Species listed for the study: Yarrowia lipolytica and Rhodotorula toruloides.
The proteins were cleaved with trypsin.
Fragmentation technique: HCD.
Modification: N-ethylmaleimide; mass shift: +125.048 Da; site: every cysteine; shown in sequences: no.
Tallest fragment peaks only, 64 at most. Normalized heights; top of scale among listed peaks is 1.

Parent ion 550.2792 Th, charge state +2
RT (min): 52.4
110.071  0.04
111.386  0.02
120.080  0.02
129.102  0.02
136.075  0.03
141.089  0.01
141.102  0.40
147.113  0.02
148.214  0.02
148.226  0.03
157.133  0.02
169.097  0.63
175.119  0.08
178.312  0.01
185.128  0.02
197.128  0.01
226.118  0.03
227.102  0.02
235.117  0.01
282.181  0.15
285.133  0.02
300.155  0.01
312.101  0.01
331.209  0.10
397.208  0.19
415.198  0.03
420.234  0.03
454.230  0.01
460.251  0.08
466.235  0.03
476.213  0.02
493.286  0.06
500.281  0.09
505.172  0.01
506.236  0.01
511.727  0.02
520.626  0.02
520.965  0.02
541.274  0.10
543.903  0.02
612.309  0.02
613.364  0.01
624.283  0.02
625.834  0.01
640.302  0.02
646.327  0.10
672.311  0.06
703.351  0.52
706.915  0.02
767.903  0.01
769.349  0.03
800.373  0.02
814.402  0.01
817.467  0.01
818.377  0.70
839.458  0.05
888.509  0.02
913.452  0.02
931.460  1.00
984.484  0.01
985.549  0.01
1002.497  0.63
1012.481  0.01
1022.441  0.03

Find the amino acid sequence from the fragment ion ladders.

From precursor m/z 550.2792 and charge 2+, the neutral mass comes to 1098.544 Da.

Series: y; read from: C-terminus; start: water plus a proton (19.018):
y1 175.119: +156.101 = R
y(n) 331.209: +156.090 = a mass that would fit R, or G + V
y(n) 460.251: +129.042 = E
y(n) 646.327: +186.076 = W
y(n) 703.351: +57.024 = G
y(n) 818.377: +115.026 = D
y(n) 931.460: +113.083 = L/I
y(n) 1002.497: +71.037 = A
Spacing between the final y ion and MH+: 97.05 = P

b series | from N-terminus | start H+ (1.007):
b2 169.097: +168.090 = a mass that would fit A + P
b3 282.181: +113.084 = L/I
b4 397.208: +115.027 = D
b5 454.230: +57.022 = G
b6 640.302: +186.072 = W
b7 769.349: +129.047 = E
From the end of the b ladder to the whole peptide (MH+, less water): 312.19 = a mass that would fit R + R

So far the sequence reads PALDGWE{156.090}R, with masses in place of the unread parts. I and L are not distinguished.

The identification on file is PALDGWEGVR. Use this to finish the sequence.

156.090: GV, 156.090 by calculation
Peptide mass: 1098.546 Da (calculated).

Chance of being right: 0.99
Labelled peaks: 141.102 = a2, 157.133 = internal AL-CO, 169.097 = b2, 175.119 = y1, 185.128 = internal AL, 282.181 = b3, 300.155 = internal ALD, 331.209 = y3, 397.208 = b4, 454.230 = b5, 460.251 = y4, 466.235 = y8++, 541.274 = p-H2O++, 612.309 = a6, 640.302 = b6, 646.327 = y5, 703.351 = y6, 769.349 = b7, 800.373 = y7-H2O, 818.377 = y7, 913.452 = y8-H2O, 931.460 = y8, 984.484 = y9-H2O, 1002.497 = y9